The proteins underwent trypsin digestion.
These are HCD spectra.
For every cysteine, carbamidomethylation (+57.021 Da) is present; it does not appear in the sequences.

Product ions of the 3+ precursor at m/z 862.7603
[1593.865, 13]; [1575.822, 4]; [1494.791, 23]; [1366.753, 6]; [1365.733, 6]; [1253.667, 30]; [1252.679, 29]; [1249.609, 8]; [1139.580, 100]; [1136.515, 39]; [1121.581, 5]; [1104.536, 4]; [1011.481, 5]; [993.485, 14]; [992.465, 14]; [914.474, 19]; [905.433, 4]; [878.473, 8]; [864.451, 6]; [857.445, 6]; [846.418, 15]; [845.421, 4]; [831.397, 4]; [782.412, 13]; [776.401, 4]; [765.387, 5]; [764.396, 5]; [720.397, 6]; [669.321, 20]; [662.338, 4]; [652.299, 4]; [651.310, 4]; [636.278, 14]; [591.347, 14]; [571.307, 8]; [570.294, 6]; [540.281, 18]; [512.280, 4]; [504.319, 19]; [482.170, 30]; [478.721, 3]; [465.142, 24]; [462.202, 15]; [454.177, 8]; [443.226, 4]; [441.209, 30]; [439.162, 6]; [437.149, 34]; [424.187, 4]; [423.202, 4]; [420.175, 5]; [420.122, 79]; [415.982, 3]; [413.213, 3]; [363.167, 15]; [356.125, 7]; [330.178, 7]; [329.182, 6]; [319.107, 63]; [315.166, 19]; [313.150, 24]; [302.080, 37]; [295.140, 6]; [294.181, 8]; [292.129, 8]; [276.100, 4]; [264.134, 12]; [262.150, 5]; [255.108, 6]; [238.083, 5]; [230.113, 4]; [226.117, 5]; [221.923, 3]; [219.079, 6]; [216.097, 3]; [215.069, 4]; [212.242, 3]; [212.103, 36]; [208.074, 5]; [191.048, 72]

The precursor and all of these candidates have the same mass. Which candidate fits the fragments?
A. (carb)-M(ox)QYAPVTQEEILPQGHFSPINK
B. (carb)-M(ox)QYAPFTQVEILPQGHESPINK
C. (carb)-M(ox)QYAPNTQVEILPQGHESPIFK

C
Count the b and y ions that match: 3 for A, 3 for B and 15 for C.

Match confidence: very high, 99%
Identified fragments:
* 191.048 = b1
* 212.103 = internal PN
* 216.097 = internal NT
* 226.117 = internal PQ
* 230.113 = internal TQ
* 255.108 = b2-CH4SO
* 264.134 = internal QY-CO
* 292.129 = internal QY
* 294.181 = y2
* 295.140 = internal PNT-H2O
* 302.080 = b2-NH3
* 313.150 = internal PNT
* 319.107 = b2
* 329.182 = internal TQV
* 363.167 = internal QYA
* 441.209 = internal PNTQ
* 443.226 = internal NTQV
* 454.177 = a3
* 465.142 = b3-NH3
* 482.170 = b3
* 504.319 = y4
* 540.281 = internal PNTQV
* 570.294 = y10 2+
* 591.347 = y5
* 669.321 = internal PNTQVE
* 720.397 = y6
* 857.445 = y7
* 914.474 = y8
* 1121.581 = y10-H2O
* 1139.580 = y10
* 1252.679 = y11
* 1365.733 = y12
* 1494.791 = y13
* 1593.865 = y14